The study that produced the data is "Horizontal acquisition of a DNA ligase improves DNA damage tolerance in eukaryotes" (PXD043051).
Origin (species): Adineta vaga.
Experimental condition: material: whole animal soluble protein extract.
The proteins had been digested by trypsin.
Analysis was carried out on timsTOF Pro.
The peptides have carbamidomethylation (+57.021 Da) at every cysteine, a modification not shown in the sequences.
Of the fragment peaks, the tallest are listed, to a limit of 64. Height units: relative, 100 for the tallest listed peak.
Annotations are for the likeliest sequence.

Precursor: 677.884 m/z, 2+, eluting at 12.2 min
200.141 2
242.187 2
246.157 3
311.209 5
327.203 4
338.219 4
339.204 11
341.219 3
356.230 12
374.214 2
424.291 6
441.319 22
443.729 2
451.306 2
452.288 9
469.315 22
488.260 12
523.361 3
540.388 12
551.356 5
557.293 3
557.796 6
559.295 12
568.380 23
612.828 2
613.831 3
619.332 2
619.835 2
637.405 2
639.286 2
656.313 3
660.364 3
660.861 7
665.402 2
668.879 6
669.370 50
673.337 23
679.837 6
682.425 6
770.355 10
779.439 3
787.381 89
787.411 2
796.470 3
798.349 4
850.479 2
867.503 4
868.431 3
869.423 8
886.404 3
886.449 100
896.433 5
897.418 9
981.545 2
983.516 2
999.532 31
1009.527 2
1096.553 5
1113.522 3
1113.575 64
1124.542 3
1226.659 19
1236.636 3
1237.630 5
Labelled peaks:
ion	m/z
y8	886.45
y7	787.38
y10	1113.58
parent-NH3++	669.37
y9	999.53
b5	568.38
b4	469.32
a4	441.32
y11	1226.66
y4	488.26
a5	540.39
b3	356.23
b3-NH3	339.20
y7-NH3	770.36
b4-NH3	452.29
y8-NH3	869.42
parent-H2O++	668.88
b5-NH3	551.36
y10-NH3	1096.55
int. NIV	327.20
b3-H2O	338.22
b8	867.50
y10++	557.29
int. INI	341.22
y11++	613.83
y2	246.16
y8-H2O	868.43
y3	374.21
b9	981.55
b2	242.19
b4-H2O	451.31
b8-NH3	850.48
y8++	443.73
b6-H2O	637.41
Proposed sequence: KINIVSDPNQAR
Confidence: fairly high, 85%
Competing matches: KINIVSPDNQAR - very low, 5%
Two adjacent residues could be the other way round.
Molecular formula: C57H99N19O19; Calculated monoisotopic mass: 1353.7365 Da; Intensity explained: 80%; Backbone bonds with an ion: 8 of 11; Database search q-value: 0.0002; Measured neutral mass: 1353.753 Da; Order not fixed by the main ion series: S6-P8, A11-R12